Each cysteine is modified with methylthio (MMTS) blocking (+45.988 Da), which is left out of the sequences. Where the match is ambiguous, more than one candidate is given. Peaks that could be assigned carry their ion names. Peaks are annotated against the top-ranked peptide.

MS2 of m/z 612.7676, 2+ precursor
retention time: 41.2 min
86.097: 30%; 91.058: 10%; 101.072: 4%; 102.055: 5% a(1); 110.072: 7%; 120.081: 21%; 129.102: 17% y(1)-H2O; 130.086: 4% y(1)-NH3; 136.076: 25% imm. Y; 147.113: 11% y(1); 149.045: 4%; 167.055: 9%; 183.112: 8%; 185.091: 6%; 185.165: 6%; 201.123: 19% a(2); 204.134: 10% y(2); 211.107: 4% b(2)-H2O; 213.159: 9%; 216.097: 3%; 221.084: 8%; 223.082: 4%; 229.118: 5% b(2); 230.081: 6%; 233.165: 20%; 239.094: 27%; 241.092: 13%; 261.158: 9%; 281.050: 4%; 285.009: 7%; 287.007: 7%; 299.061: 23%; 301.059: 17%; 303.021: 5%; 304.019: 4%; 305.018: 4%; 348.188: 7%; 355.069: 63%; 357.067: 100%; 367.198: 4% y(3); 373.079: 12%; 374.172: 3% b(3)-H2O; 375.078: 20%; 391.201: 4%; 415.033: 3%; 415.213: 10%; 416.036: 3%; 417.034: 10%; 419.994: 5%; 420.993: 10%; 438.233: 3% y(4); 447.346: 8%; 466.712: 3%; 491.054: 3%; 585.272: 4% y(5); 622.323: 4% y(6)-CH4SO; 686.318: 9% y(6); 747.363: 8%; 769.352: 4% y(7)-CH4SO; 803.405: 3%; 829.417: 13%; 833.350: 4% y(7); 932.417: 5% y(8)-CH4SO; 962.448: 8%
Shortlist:
1. EVYM(+15.99)TM(+15.99)AYGK (high, 99%)
Modifications: oxidation on M4 and oxidation on M6
Chemical formula: C53H81N11O18S2
Theoretical neutral mass: 1223.5202 Da
Error: +0.3 ppm
Intensity explained: 20%
Cleavages seen: 8 of 9
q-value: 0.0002
Precursor neutral mass: 1223.521 Da

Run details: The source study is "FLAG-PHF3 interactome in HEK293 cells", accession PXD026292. This one is from Homo sapiens. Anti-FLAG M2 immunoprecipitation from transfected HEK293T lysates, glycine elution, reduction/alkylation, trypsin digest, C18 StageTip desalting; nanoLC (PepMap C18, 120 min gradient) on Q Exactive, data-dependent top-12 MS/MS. Conditions of this sample: strain: HEK293T; material: cells (anti-FLAG immunoprecipitate); time: 48 h after transfection. Proteins were subjected to digestion with trypsin. Mass spectrometer Q Exactive, fragmentation HCD.